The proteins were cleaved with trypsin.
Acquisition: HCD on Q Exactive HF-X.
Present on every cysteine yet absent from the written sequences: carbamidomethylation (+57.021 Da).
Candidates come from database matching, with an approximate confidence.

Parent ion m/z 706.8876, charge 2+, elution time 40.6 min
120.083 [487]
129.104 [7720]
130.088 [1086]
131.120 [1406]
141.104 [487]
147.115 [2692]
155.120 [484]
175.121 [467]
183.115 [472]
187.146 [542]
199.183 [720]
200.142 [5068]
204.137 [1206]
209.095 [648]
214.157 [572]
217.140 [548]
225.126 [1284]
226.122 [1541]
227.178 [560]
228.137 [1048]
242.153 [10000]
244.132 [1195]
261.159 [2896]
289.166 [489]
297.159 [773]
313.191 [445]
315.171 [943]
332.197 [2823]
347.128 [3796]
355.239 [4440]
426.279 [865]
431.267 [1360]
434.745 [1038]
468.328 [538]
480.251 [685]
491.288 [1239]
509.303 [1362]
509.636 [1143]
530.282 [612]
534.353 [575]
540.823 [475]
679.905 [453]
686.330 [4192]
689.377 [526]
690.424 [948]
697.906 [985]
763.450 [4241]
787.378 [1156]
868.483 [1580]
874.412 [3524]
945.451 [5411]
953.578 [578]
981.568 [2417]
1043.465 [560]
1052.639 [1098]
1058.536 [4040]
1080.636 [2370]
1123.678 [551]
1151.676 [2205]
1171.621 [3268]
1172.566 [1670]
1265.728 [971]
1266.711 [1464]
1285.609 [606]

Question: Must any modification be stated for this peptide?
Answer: No modification to report.

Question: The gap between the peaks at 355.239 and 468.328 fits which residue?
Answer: A difference of 113.089 is observed; it matches leucine or isoleucine (L/I), residue mass 113.084.

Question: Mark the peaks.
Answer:
ion	m/z
b2+	242.153
y9+	945.451
b3+	355.239
y6+	686.330
y10+	1058.536
y8+	874.412
y11+	1171.621
b2-NH3+	225.126
y7+	787.378
QIIA internal	426.279
a2+	214.157
b4+	468.328
y2+	289.166
y1+	175.121

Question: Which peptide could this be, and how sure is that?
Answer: LQIIASTPGNENR
ID confidence: confident, 99%

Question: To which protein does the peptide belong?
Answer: Mannose-6-phosphate isomerase (manA, A0A7Z8D3J7, Carnobacterium divergens), residues 308 to 320.